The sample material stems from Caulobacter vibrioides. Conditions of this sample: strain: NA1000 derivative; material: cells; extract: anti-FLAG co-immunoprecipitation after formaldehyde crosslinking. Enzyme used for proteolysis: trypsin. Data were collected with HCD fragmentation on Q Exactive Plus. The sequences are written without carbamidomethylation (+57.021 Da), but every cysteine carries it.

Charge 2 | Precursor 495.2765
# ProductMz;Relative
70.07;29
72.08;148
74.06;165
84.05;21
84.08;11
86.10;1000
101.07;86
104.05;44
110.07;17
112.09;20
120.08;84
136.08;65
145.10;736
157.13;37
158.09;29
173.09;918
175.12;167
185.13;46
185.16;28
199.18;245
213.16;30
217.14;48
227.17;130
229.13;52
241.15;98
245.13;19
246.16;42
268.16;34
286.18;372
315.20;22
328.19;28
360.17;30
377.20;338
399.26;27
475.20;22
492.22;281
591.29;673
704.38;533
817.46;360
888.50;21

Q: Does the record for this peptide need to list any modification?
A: Modifications to report: none.

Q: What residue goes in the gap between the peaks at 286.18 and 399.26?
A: They sit 113.08 apart, and that matches leucine or isoleucine (L/I) (residue mass 113.08).

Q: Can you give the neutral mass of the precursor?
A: (m/z − 1.00728) × 2 = 988.538 Da.

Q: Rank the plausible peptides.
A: TALLVDMAR, confident

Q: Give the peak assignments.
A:
imm L/I 86.10
b2+ 173.09
a2+ 145.10
y5+ 591.29
y6+ 704.38
b3+ 286.18
y7+ 817.46
y3+ 377.20
y4+ 492.22
LL-CO internal 199.18
y1+ 175.12
a1+ 74.06
imm V 72.08
LL internal 227.17
y2-NH3+ 229.13
AL internal 185.13
imm M 104.05
y2+ 246.16
AL-CO internal 157.13
b3-H2O+ 268.16
y3-NH3+ 360.17
LV internal 213.16
y1-NH3+ 158.09
LV-CO internal 185.16
LVD internal 328.19
b4+ 399.26
y4-NH3+ 475.20
y8+ 888.50
imm R-NH3 112.09